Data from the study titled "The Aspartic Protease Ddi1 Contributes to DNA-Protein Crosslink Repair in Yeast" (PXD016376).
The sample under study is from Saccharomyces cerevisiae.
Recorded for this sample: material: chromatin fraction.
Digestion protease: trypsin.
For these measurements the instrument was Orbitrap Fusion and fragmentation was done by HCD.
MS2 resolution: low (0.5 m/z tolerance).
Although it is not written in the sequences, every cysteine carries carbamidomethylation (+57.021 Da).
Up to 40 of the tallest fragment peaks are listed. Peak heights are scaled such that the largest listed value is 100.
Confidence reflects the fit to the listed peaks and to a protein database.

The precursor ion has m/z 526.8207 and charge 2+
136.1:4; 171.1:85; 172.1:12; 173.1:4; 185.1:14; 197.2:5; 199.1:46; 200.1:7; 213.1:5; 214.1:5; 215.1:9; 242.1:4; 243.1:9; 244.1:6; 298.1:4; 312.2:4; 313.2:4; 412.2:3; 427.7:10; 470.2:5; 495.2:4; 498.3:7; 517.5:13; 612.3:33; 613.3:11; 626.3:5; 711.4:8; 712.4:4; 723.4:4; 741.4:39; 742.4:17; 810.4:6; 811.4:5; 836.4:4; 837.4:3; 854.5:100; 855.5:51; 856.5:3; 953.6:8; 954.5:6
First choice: VVLENSIIR[+10.0083] [confident]
Mods: a heavy SILAC label on R9
Calculated mass: 1051.6265 Da
Precursor error: +0.3 ppm
Explained intensity: 79%
Bond coverage: 7 of 8
Observed mass: 1051.627 Da
Order not fixed by the main ion series: S6-I7
Matched peaks:
136.1:4 "unassigned"; 171.1:85 "a2"; 172.1:12 "unassigned"; 173.1:4 "unassigned"; 185.1:14 "y1"; 197.2:5 "unassigned"; 199.1:46 "b2"; 200.1:7 "unassigned"; 213.1:5 "unassigned"; 214.1:5 "unassigned"; 215.1:9 "unassigned"; 242.1:4 "unassigned"; 243.1:9 "unassigned"; 244.1:6 "unassigned"; 298.1:4 "y2"; 312.2:4 "b3"; 313.2:4 "unassigned"; 412.2:3 "unassigned"; 427.7:10 "y7^2"; 470.2:5 "unassigned"; 495.2:4 "unassigned"; 498.3:7 "y4"; 517.5:13 "precursor-18^2"; 612.3:33 "y5"; 613.3:11 "y5 13C"; 626.3:5 "unassigned"; 711.4:8 "unassigned"; 712.4:4 "unassigned"; 723.4:4 "y6-18"; 741.4:39 "y6"; 742.4:17 "y6 13C"; 810.4:6 "unassigned"; 811.4:5 "unassigned"; 836.4:4 "y7-18"; 837.4:3 "unassigned"; 854.5:100 "y7"; 855.5:51 "y7 13C"; 856.5:3 "unassigned"; 953.6:8 "y8"; 954.5:6 "y8 13C"